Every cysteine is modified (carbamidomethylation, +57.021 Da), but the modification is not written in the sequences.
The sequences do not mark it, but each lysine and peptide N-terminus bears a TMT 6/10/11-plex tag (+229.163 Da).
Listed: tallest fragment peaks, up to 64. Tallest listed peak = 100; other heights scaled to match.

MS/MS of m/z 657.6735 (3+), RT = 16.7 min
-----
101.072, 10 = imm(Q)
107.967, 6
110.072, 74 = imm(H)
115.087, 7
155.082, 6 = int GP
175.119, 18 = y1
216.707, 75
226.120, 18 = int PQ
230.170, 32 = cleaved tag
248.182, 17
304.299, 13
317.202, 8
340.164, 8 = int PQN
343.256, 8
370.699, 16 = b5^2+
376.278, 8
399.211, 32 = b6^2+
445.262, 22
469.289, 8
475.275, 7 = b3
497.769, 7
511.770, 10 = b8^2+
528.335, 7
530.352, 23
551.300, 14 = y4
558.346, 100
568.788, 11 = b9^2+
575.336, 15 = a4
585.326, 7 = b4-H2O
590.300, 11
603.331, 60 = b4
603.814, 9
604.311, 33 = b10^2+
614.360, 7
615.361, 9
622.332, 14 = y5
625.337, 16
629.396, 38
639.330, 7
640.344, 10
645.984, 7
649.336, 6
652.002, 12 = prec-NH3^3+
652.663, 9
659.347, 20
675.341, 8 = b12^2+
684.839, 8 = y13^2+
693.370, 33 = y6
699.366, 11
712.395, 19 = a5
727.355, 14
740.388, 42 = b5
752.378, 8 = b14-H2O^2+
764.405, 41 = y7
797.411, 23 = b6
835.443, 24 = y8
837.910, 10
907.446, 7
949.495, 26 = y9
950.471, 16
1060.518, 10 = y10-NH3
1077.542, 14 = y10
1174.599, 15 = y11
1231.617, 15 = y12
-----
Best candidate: TGSQHGPQNAAAATFQR (very strong, 99%)
Molecular formula: C80[13C]4H132N27[15N]O27; Theoretical neutral mass: 1969.9921 Da; Organism: Rattus norvegicus; Neutral mass: 1969.999 Da

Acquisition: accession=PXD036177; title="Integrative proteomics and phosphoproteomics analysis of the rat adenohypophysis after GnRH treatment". The biological material was derived from Rattus norvegicus. Conditions of this sample: material: adenohypophysis; multiplexed conditions: negative control and GnRH (gonadorelin) treated. The proteins underwent trypsin digestion. Instrument and fragmentation method: Q Exactive HF, HCD.